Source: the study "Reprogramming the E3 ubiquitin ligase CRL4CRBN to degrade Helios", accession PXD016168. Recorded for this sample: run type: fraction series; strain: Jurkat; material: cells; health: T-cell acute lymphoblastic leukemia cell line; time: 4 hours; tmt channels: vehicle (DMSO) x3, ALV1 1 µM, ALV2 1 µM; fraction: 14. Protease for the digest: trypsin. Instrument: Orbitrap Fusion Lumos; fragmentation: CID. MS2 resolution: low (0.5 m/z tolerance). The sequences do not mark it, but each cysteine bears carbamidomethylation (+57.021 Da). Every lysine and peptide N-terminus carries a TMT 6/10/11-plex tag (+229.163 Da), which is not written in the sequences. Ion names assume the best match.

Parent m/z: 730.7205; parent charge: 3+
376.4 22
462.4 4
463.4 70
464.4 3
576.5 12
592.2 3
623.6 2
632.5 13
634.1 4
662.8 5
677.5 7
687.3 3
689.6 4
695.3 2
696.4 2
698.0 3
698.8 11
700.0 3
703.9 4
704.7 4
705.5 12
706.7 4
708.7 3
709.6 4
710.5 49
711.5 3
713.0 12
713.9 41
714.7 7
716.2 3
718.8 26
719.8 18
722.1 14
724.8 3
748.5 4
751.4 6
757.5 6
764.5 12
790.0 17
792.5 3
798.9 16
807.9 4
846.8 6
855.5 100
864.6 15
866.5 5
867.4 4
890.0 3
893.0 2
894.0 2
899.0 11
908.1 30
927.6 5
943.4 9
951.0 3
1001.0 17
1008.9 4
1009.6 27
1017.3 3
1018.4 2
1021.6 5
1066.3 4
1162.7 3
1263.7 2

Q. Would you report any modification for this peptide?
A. Yes (oxidation on M3).

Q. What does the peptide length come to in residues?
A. 15 amino acid residues.

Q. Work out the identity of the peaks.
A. 376.4 (y1 +K) | 463.4 (y2 +S) | 576.5 (y3 +L) | 764.5 (y5 +ST) | 927.6 (y6 +Y) | 705.5 (b4) | 792.5 (b5 +S) | 1021.6 (b7 +TQ) | 1263.7 (b9 +NQ) | 632.5 (b9^2) | 713.9 (b10^2 +Y) | 757.5 (b11^2 +S) | 807.9 (b12^2 +T) | 908.1 (b14^2 +LS) | 798.9 (b12-H2O^2) | 855.5 (b13-H2O^2) | 899.0 (b14-H2O^2) | 864.6 (b13^2 or y13-H2O^2)

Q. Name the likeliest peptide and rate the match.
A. QSM[Oxidation]ISTQNQYSTLSK
Confidence in the match: very high, 99%

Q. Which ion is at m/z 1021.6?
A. m/z 1021.6 represents b7, namely the first 7 residues (QSMISTQ), charge 1+.

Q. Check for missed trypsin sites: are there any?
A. Missed cleavages: none.